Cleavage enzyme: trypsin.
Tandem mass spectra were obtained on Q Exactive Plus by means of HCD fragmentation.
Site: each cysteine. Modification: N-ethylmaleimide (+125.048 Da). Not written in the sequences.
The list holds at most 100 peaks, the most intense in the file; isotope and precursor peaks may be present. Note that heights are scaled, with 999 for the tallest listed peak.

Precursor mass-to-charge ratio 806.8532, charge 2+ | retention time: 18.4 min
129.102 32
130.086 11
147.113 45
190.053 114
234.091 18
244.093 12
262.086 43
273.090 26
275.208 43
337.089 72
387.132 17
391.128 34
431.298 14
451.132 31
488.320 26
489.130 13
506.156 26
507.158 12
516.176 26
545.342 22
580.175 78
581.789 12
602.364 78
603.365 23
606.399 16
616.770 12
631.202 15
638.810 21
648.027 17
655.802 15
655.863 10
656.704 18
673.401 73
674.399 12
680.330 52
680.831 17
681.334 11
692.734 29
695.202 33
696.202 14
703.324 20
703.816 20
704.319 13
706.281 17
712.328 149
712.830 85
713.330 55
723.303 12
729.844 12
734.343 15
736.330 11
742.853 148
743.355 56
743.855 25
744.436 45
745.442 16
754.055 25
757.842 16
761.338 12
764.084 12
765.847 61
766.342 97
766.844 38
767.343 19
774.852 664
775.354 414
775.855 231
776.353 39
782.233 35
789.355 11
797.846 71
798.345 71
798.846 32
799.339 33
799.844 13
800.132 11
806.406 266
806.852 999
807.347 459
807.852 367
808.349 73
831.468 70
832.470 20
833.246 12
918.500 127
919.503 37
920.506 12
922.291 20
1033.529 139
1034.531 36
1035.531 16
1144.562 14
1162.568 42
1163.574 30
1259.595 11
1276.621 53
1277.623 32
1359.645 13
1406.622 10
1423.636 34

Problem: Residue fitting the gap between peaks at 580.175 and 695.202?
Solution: Observed difference: 115.027. Matching residue: aspartate (D). Residue mass: 115.027.

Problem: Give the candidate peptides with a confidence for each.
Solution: (ac)-M(ox)M(ox)NEDSSAAGGGGVKK
Chance of being right: 99%

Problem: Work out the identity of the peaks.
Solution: p++ = 806.852; p-CH4SO++ = 774.852; p++ iso1 = 807.347; p-CH4SO++ iso1 = 775.354; p++ iso2 = 807.852; p-CH4SO++ iso2 = 775.855; y15++ = 712.328; y12 = 1033.529; y11 = 918.500; b1 = 190.053; y15++ iso1 = 712.830; y7 = 602.364; b4 = 580.175; p++ iso3 = 808.349; y8 = 673.401; b2 = 337.089; p-H2O++ iso1 = 798.345; p-H2O++ = 797.846; y10 = 831.468; y15++ iso2 = 713.330; y14 = 1276.621; y15-CH4SO++ = 680.330; y1 = 147.113; y9 = 744.436; internal M(ox)N = 262.086; y2 = 275.208; y13 = 1162.568; p-CH4SO++ iso3 = 776.353; y11 iso1 = 919.503; y12 iso1 = 1034.531; b6 = 782.233; internal M(ox)NE = 391.128; b5 = 695.202; y1-H2O = 129.102; p-H2O++ iso2 = 798.846; y14 iso1 = 1277.623; b3 = 451.132; y13 iso1 = 1163.574; b4-CH4SO = 516.176; b2-CH4SO = 273.090; internal M(ox)NED = 506.156; y5 = 488.320; y7 iso1 = 603.365; y6 = 545.342; y14++ = 638.810; y15-H2O++ = 703.324; y15-NH3++ = 703.816; y10 iso1 = 832.470; b8-H2O = 922.291; internal M(ox)N-CO = 234.091; b3-CH4SO = 387.132; y15-CH4SO++ iso1 = 680.831; y12 iso2 = 1035.531; y9 iso1 = 745.442; b5-CH4SO = 631.202; y13-H2O = 1144.562; y4 = 431.298; b5 iso1 = 696.202; y15-CH4SO = 1359.645; y15-NH3++ iso1 = 704.319; y11 iso2 = 920.506; internal NE = 244.093; internal M(ox)NED iso1 = 507.158; y8 iso1 = 674.399; y13++ = 581.789; y14-NH3 = 1259.595; y1-NH3 = 130.086; y15-CH4SO++ iso2 = 681.334; y15-NH3 = 1406.622

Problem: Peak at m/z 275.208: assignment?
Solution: m/z 275.208, ion y2, the last 2 residues (KK), charge 1+.